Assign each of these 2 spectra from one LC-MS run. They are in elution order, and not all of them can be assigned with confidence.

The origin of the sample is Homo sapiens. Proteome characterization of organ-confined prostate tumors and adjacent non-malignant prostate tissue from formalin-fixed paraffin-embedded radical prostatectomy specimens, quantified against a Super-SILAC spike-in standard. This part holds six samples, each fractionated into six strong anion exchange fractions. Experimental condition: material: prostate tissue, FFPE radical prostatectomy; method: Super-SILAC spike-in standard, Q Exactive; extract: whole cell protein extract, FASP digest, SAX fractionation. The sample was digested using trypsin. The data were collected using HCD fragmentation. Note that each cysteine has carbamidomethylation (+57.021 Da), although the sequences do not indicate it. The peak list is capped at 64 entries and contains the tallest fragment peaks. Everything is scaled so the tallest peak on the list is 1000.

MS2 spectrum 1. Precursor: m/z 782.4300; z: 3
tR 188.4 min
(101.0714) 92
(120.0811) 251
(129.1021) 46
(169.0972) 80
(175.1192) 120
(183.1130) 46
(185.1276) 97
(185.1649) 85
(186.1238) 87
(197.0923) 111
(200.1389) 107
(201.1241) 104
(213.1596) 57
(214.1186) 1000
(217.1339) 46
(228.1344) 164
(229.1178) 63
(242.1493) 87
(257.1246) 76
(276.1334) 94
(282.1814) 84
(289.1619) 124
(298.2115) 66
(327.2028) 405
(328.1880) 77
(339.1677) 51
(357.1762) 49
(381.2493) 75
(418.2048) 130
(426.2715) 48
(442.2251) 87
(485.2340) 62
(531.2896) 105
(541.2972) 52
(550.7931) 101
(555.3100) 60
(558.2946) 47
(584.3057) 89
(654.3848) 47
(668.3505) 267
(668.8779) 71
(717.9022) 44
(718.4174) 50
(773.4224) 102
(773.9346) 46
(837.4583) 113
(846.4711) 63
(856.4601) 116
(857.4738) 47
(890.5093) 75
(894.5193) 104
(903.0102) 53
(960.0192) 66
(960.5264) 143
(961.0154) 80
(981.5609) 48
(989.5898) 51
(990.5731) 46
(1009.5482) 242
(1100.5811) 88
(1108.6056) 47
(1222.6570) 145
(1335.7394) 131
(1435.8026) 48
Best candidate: VNIVDLQQ[+0.9840]VINVDLIHIENR 0.50 / VNIVDLQ[+0.9840]QVINVDLIHIENR 0.45
The peaks do not settle the modification site.
Fragment matches under the best match: {"Imm-Q": 101.0714, "y1+": 175.1192, "IV-CO internal": 185.1649, "a2+": 186.1238, "b2-NH3+": 197.0923, "NI-CO internal": 200.1389, "DL-CO internal": 201.1241, "IV internal": 213.1596, "b2+": 214.1186, "NI internal": 228.1344, "DL internal": 229.1178, "LQ internal": 242.1493, "y2+": 289.1619, "b3+": 327.2028, "IVD internal": 328.1880, "DLQ internal": 357.1762, "y3+": 418.2048, "b4+": 426.2715, "y4+": 531.2896, "b5+": 541.2972, "b6+": 654.3848, "y5+": 668.3505, "y12++": 717.9022, "y13-H2O++": 773.4224, "y14-H2O++": 837.4583, "y14++": 846.4711, "y7+": 894.5193, "y15++": 903.0102, "y16++": 960.5264, "y8+": 1009.5482, "y9+": 1108.6056, "y10+": 1222.6570, "y11+": 1335.7394}

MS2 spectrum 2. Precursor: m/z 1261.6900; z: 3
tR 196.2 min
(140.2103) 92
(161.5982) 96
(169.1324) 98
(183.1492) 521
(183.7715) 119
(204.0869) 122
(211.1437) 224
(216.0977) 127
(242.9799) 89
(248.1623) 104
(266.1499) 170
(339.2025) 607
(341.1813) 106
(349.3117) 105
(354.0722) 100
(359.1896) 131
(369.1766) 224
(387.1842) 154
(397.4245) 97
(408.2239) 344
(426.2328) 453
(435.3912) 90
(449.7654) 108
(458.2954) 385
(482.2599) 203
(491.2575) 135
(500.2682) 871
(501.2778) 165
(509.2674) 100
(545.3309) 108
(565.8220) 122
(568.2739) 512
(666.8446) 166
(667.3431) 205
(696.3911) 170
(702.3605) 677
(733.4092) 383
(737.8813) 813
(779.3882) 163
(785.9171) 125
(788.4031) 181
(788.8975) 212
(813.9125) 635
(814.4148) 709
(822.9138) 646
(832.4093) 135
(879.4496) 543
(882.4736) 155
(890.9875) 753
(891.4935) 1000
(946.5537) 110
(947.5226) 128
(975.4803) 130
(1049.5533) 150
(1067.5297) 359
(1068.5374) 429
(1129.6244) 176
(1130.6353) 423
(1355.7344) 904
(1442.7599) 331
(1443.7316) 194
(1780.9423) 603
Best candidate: ESGLLPVGGQEPPAAATSLLLPIQSPEPSVITSSPLTK with an M+1 precursor 0.90
Fragment matches: {"y2+": 248.1623, "PPA internal": 266.1499, "PIQ internal": 339.2025, "a4+": 359.1896, "b4-H2O+": 369.1766, "b4+": 387.1842, "PPAAA internal": 408.2239, "PIQS internal": 426.2328, "y4+": 458.2954, "b5-H2O+": 482.2599, "b5+": 500.2682, "PPAAAT internal": 509.2674, "y5+": 545.3309, "PVGGQE internal": 568.2739, "b7+": 696.3911, "y7+": 733.4092, "y15++": 785.9171, "y17-NH3++": 882.4736, "y17++": 890.9875, "y17++ 13C": 891.4935, "y18++": 947.5226, "b11+": 1067.5297, "b11+ 13C": 1068.5374, "y11+": 1129.6244, "y11+ 13C": 1130.6353, "y13+": 1355.7344, "y14+": 1442.7599, "y17+": 1780.9423}